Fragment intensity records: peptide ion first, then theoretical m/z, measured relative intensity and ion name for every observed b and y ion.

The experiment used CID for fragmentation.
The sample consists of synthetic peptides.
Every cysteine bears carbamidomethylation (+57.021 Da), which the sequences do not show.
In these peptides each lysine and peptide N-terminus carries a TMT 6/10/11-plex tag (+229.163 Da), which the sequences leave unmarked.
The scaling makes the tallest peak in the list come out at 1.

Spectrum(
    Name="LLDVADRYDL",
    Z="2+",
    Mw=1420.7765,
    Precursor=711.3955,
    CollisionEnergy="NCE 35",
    ms2=[(343.2543, 0.090, "b1"), (456.3383, 0.050, "b2"), (506.8031, 0.130, "b7(2+)"), (566.2933, 0.210, "y4"), (571.3653, 0.570, "b3"), (588.3347, 0.070, "b8(2+)"), (645.8482, 1.000, "b9(2+)"), (670.4337, 0.080, "b4"), (681.3203, 0.040, "y5"), (741.4708, 0.070, "b5"), (752.3574, 0.030, "y6"), (851.4258, 0.380, "y7"), (856.4977, 0.280, "b6"), (966.4527, 0.070, "y8"), (1079.5367, 0.090, "y9"), (1175.6622, 0.010, "b8")]
)

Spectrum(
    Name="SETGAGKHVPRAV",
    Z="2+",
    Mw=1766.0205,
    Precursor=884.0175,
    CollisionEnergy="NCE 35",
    ms2=[(317.2022, 0.090, "b1"), (345.2245, 0.020, "y3"), (442.2773, 0.970, "y4"), (446.2448, 0.280, "b2"), (518.3349, 0.030, "y7(2+)"), (541.3456, 0.250, "y5"), (545.3188, 0.080, "b7(2+)"), (547.2925, 0.240, "b3"), (604.3140, 0.180, "b4"), (610.8749, 0.150, "y10(2+)"), (613.8483, 0.640, "b8(2+)"), (661.3987, 0.600, "y11(2+)"), (663.3825, 0.950, "b9(2+)"), (675.3511, 0.140, "b5"), (678.4045, 0.480, "y6"), (711.9089, 0.160, "b10(2+)"), (725.9200, 0.210, "y12(2+)"), (732.3726, 0.120, "b6"), (789.9595, 1.000, "b11(2+)"), (825.4780, 0.650, "b12(2+)"), (1035.6625, 0.100, "y7"), (1089.6305, 0.470, "b7"), (1092.6840, 0.240, "y8"), (1163.7211, 0.120, "y9"), (1220.7426, 0.350, "y10"), (1226.6893, 0.840, "b8"), (1321.7902, 0.450, "y11"), (1325.7578, 0.780, "b9"), (1422.8105, 0.040, "b10"), (1450.8328, 0.140, "y12")]
)

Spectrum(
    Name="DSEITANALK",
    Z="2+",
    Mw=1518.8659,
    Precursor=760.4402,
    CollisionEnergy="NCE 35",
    ms2=[(345.1971, 0.250, "b1"), (376.2757, 0.680, "y1"), (432.2292, 0.140, "b2"), (489.3598, 0.360, "y2"), (560.3969, 0.280, "y3"), (561.2718, 0.830, "b3"), (674.4398, 1.000, "y4"), (745.4769, 0.430, "y5"), (775.4035, 0.230, "b5"), (846.5247, 0.980, "y6"), (959.6087, 0.470, "y7"), (960.4836, 0.440, "b7"), (1031.5206, 0.370, "b8"), (1088.6512, 0.150, "y8"), (1144.6047, 0.480, "b9"), (1175.6833, 0.340, "y9")]
)

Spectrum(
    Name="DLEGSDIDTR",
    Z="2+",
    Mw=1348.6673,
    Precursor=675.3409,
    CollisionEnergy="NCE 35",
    ms2=[(276.1666, 0.550, "y2"), (345.1971, 0.040, "b1"), (458.2812, 0.020, "b2"), (504.2776, 0.140, "y4"), (587.3238, 0.080, "b3"), (644.3453, 0.010, "b4"), (731.3773, 0.010, "b5"), (763.3581, 0.050, "y7"), (846.4042, 0.320, "b6"), (892.4007, 0.020, "y8"), (959.4883, 0.040, "b7"), (1005.4847, 0.040, "y9"), (1074.5153, 1.000, "b8"), (1175.5630, 0.010, "b9")]
)

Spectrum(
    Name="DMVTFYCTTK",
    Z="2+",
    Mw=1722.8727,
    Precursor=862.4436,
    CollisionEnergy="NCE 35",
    ms2=[(345.1971, 0.410, "b1"), (376.2757, 0.180, "y1"), (476.2376, 0.570, "b2"), (477.3234, 0.260, "y2"), (575.3060, 0.570, "b3"), (578.3711, 0.240, "y3"), (676.3537, 0.390, "b4"), (738.4017, 0.510, "y4"), (823.4221, 0.430, "b5"), (901.4651, 0.710, "y5"), (986.4855, 0.360, "b6"), (1048.5334, 0.530, "y6"), (1146.5161, 0.140, "b7"), (1149.5812, 1.000, "y7"), (1247.5638, 0.080, "b8"), (1248.6495, 0.310, "y8"), (1348.6115, 0.060, "b9"), (1379.6901, 0.270, "y9")]
)

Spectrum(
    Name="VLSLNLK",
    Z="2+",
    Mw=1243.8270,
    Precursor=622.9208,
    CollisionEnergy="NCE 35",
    ms2=[(329.2386, 0.620, "b1"), (358.7470, 0.010, "y4(2+)"), (376.2757, 0.360, "y1"), (442.3227, 0.410, "b2"), (489.3598, 0.240, "y2"), (529.3547, 0.350, "b3"), (603.4027, 0.450, "y3"), (642.4388, 0.150, "b4"), (716.4868, 0.320, "y4"), (756.4817, 0.320, "b5"), (803.5188, 0.760, "y5"), (869.5658, 0.210, "b6"), (916.6029, 1.000, "y6")]
)

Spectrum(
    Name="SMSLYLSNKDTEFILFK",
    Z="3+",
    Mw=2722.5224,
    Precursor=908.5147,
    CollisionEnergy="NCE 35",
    ms2=[(317.2022, 0.050, "b1"), (375.2598, 0.010, "y4(2+)"), (376.2757, 0.270, "y1"), (448.2427, 0.080, "b2"), (523.3442, 0.340, "y2"), (535.2748, 0.140, "b3"), (563.8391, 0.010, "y7(2+)"), (621.3526, 0.030, "y8(2+)"), (636.4282, 0.380, "y3"), (648.3588, 0.180, "b4"), (741.9232, 0.200, "b9(2+)"), (749.5123, 0.210, "y4"), (799.4366, 1.000, "b10(2+)"), (799.9816, 0.560, "y9(2+)"), (811.4221, 0.300, "b5"), (849.9604, 0.150, "b11(2+)"), (857.0030, 0.200, "y10(2+)"), (896.5807, 0.270, "y5"), (900.5190, 0.130, "y11(2+)"), (914.4818, 0.110, "b12(2+)"), (924.5062, 0.150, "b6"), (957.0610, 0.210, "y12(2+)"), (988.0160, 0.660, "b13(2+)"), (1011.5382, 0.080, "b7"), (1025.6233, 0.090, "y6"), (1038.5928, 0.270, "y13(2+)"), (1044.5580, 0.680, "b14(2+)"), (1095.1348, 0.160, "y14(2+)"), (1101.1001, 0.340, "b15(2+)"), (1125.5812, 0.110, "b8"), (1126.6710, 0.460, "y7"), (1138.6508, 0.270, "y15(2+)"), (1174.6343, 0.200, "b16(2+)"), (1204.1710, 0.100, "y16(2+)"), (1241.6979, 0.130, "y8"), (1597.8660, 0.020, "b10"), (1598.9558, 0.030, "y9"), (1975.0247, 0.010, "b13")]
)

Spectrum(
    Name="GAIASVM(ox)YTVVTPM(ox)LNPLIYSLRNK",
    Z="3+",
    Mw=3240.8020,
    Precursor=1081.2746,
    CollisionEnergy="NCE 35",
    ms2=[(471.3128, 0.034, "b3"), (542.3500, 0.034, "b4"), (629.3820, 0.069, "b5"), (728.4504, 0.069, "b6"), (875.4858, 0.069, "b7"), (902.5212, 0.172, "y13(2+)"), (953.0451, 0.138, "y14(2+)"), (1002.5793, 0.103, "y15(2+)"), (1009.5992, 0.069, "y6"), (1038.5492, 1.000, "b8"), (1052.1135, 0.034, "y16(2+)"), (1139.5968, 0.034, "b9"), (1238.6653, 0.034, "b10"), (1257.6868, 0.034, "y19(2+)"), (1332.8201, 0.069, "y9"), (1337.7336, 0.103, "b11"), (1386.2555, 0.034, "y22(2+)"), (1438.7814, 0.103, "b12"), (1442.7975, 0.034, "y23(2+)"), (1446.8630, 0.034, "y10"), (1804.0353, 0.069, "y13")]
)

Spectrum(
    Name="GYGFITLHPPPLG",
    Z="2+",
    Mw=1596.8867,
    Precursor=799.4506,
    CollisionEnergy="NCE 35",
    ms2=[(286.1761, 0.080, "y3"), (287.1917, 0.010, "b1"), (383.2289, 0.250, "y4"), (480.2816, 0.740, "y5"), (559.8134, 0.050, "b8(2+)"), (608.3398, 0.040, "b9(2+)"), (617.3406, 0.020, "y6"), (654.3448, 0.020, "b4"), (656.8662, 0.020, "b10(2+)"), (761.9346, 0.070, "b12(2+)"), (767.4290, 0.040, "b5"), (868.4766, 0.050, "b6"), (981.5607, 0.210, "b7"), (1091.6248, 0.060, "y10"), (1118.6196, 1.000, "b8"), (1215.6724, 0.030, "b9")]
)